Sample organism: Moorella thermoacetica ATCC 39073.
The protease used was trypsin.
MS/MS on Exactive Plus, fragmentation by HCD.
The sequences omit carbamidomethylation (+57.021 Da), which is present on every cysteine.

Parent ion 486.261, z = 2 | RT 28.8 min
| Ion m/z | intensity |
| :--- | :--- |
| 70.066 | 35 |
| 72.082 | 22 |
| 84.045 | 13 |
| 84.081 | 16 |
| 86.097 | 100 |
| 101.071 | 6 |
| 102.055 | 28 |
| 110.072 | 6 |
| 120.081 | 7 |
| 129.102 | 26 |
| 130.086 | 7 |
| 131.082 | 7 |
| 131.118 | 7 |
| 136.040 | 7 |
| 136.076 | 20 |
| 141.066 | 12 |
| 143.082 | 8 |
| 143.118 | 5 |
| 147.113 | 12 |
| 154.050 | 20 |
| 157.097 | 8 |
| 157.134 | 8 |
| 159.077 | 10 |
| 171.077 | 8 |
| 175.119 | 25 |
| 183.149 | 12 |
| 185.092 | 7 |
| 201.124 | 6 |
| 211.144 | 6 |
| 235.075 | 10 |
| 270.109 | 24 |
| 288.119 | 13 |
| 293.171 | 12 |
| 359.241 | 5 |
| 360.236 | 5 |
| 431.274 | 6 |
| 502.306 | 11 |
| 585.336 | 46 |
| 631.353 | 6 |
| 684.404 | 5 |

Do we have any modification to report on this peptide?
The answer is no.

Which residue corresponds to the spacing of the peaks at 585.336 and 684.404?
Gap of 99.068 observed, consistent with residue mass 99.068 for valine (V).

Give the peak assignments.
- 86.097: Imm-L/I
- 585.336: y5
- 70.066: Imm-P
- 102.055: Imm-E
- 175.119: y1
- 270.109: b3-18
- 72.082: Imm-V
- 84.045: Imm-E-18
- 288.119: b3
- 293.171: y5^2
- 141.066: b2-18
- 159.077: b2
- 131.082: a2
- 684.404: y6
- 359.241: y3

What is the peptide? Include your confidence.
ASEVPEAIR
ID confidence: 99%

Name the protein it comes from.
Small ribosomal subunit protein uS5 (rpsE, Q2RFR4), residues 53 to 61.

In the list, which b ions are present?
b2 and b3.

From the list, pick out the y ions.
y1, y3, y5 and y6.

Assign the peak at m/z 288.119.
The ion b3 accounts for m/z 288.119: the first 3 residues (ASE), charge 1+.